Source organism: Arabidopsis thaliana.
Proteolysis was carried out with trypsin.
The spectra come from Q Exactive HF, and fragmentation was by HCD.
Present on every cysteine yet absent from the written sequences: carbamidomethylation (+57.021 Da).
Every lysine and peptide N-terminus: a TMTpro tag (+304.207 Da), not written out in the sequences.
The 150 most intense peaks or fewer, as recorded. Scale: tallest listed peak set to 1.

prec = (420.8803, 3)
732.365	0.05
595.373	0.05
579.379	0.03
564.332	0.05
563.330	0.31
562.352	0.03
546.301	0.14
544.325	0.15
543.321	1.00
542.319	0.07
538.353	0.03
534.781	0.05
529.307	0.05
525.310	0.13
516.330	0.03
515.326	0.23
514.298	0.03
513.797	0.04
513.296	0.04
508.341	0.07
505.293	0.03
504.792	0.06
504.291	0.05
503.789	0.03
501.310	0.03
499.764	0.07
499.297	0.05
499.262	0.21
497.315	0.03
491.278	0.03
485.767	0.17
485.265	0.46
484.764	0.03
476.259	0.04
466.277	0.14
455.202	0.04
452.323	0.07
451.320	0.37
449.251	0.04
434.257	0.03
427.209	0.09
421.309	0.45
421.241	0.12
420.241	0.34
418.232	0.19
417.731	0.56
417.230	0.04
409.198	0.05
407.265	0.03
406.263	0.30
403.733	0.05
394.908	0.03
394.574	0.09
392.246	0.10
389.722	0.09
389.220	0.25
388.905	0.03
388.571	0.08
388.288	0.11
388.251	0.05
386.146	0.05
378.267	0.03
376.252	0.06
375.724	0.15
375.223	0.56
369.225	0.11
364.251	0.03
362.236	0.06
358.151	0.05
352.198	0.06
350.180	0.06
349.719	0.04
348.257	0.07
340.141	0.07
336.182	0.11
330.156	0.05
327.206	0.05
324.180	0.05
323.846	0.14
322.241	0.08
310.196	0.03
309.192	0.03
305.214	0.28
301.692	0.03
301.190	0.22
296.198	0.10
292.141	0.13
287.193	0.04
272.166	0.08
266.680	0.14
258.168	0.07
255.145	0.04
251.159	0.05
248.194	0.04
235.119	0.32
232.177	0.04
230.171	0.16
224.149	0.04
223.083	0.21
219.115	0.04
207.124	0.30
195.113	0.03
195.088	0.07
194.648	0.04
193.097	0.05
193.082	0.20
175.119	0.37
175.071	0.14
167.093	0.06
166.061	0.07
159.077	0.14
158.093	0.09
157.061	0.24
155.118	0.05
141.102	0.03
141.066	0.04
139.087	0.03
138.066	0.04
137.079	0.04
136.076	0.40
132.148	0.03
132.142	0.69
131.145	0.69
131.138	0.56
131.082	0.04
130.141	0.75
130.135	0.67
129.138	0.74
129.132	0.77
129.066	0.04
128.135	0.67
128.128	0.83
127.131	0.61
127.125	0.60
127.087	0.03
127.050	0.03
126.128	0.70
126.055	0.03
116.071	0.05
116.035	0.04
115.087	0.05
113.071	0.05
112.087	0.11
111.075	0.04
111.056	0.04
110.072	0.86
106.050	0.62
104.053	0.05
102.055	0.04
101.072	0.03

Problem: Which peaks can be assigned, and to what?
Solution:
106.05	y1
193.08	y2
406.26	b1
543.32	b2
272.17	b2(2+)
389.22	b4(2+)
417.73	b5(2+)
499.26	b6(2+)
534.78	b7(2+)
175.07	y2-H2O
525.31	b2-H2O
378.27	a1
515.33	a2
292.14	PHG internal
358.15	HGY internal
455.20	PHGY internal
110.07	imm H
136.08	imm Y
305.21	intact tag
126.13	tag reporter
127.13	tag reporter
127.13	tag reporter
128.13	tag reporter
128.14	tag reporter
129.13	tag reporter
129.14	tag reporter
130.14	tag reporter
130.14	tag reporter
131.14	tag reporter
131.15	tag reporter
132.14	tag reporter
132.15	tag reporter
111.08	imm H 13C
137.08	imm Y 13C
389.72	b4(2+) 13C
407.27	b1 13C
418.23	b5(2+) 13C
499.76	b6(2+) 13C
516.33	a2 13C
544.33	b2 13C

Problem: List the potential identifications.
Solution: THPHGYASS
Certainty: 0.99
Close rivals: nothing close

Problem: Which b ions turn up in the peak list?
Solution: b1, b2, b4, b5, b6 and b7.